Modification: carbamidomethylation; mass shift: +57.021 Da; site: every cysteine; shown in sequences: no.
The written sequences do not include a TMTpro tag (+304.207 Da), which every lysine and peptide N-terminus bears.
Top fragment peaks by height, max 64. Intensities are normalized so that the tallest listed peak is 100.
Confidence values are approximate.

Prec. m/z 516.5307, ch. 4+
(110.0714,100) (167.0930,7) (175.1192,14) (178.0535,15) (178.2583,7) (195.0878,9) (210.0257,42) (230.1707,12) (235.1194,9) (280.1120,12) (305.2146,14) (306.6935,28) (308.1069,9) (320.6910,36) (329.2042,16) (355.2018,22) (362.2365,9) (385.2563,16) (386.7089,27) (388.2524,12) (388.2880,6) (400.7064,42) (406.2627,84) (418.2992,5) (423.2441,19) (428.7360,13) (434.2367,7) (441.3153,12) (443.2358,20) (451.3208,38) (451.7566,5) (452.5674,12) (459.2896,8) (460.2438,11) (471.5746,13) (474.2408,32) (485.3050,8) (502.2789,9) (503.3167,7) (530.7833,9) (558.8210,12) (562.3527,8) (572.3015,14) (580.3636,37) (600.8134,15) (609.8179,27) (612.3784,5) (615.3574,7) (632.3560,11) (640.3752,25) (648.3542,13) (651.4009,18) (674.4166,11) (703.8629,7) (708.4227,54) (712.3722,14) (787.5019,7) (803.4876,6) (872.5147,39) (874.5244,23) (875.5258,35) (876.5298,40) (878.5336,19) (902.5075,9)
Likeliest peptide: TPHCFLTGHGAEK
Confidence in the match: confident, 99%
Theoretical neutral mass: 2062.0915 Da; Mass error: +1.0 ppm; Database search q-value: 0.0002; From protein: Isoaspartyl peptidase/L-asparaginase (Asrgl1, Q8C0M9); Taxon: Mus musculus; Stretches of unproven order: none
Ions assigned: imm. H at 110.0714 | internal-GH-CO at 167.0930 | internal-GH at 195.0878 | internal-PH at 235.1194 | internal-CF-CO at 280.1120 | intact tag at 305.2146 | internal-CF at 308.1069 | b3 2+ at 320.6910 | b4 2+ at 400.7064 | b1 at 406.2627 | y5 2+ at 423.2441 | y1 at 451.3208 | y6 2+ at 451.7566 | b9 3+ at 452.5674 | b10 3+ at 471.5746 | b5 2+ at 474.2408 | b2-H2O at 485.3050 | y7 2+ at 502.2789 | b2 at 503.3167 | b6 2+ at 530.7833 | y8 2+ at 558.8210 | y2-H2O at 562.3527 | b7-H2O 2+ at 572.3015 | y2 at 580.3636 | b8-H2O 2+ at 600.8134 | b8 2+ at 609.8179 | a3 at 612.3784 | y9 2+ at 632.3560 | b3 at 640.3752 | y3 at 651.4009 | y10-NH3 2+ at 703.8629 | y4 at 708.4227 | y10 2+ at 712.3722 | y6 at 902.5075

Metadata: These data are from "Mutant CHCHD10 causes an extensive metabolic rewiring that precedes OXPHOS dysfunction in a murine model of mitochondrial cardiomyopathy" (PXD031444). Sample source (organism): Mus musculus. Recorded for this sample: material: heart. Digestion was done with trypsin. Instrument: Orbitrap Fusion Lumos (fragmentation by HCD).